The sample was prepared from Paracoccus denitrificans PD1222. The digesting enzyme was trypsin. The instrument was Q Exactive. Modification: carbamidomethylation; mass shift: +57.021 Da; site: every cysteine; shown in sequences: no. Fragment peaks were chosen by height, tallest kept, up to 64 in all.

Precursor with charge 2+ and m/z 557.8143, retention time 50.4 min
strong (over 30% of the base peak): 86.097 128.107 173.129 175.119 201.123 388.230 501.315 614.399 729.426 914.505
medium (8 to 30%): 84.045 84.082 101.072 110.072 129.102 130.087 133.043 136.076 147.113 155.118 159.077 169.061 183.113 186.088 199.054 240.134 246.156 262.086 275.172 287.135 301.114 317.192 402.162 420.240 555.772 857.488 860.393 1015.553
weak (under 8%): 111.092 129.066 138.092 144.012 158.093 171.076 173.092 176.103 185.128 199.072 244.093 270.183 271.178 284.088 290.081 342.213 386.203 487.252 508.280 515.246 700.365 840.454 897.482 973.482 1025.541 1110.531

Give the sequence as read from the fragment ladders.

The precursor at m/z 557.8143, charge 2+, has a neutral mass of 1113.614 Da.

y-ion series, C-terminus onward, starting at 19.018 (water plus a proton):
y1 175.119: +156.101 = R
y2 246.156: +71.037 = A
y3 317.192: +71.036 = A
y4 388.230: +71.038 = A
y5 501.315: +113.085 = L/I
y6 614.399: +113.084 = L/I
y7 729.426: +115.027 = D
y8 857.488: +128.062 = Q
y9 914.505: +57.017 = G
y10 1015.553: +101.048 = T
Last y ion to whole peptide (MH+): 99.07 = V

b ladder as read from the N-terminus, with a proton (1.007) as the base:
b2 201.123: +200.116 = a gap, perhaps L/I + S, or T + V
b4 386.203: +185.080 = a gap, perhaps A + N, or G + Q

The peptide in the match is VTGQDILAAAR, at 1113.614 Da by calculation. The ladders do not distinguish L from I.

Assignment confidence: 99%
Fragment ions:
y9: 914.505
a2: 173.129
y7: 729.426
y5: 501.315
b2: 201.123
y4: 388.230
imm L/I: 86.097
y6: 614.399
y1: 175.119
y10: 1015.553
imm Q: 101.072
y3: 317.192
internal-GQ: 186.088
internal-TGQD: 402.162
internal-GQD: 301.114
b2-H2O: 183.113
internal-TGQ: 287.135
y2: 246.156
y8: 857.488
b3-H2O: 240.134
internal-TG: 159.077
y8-H2O 2+: 420.240
imm Q-NH3: 84.045
y9-NH3: 897.482
b4: 386.203
y1-NH3: 158.093
internal-QD: 244.093
y8-NH3: 840.454
y10 2+: 508.280
internal-LA: 185.128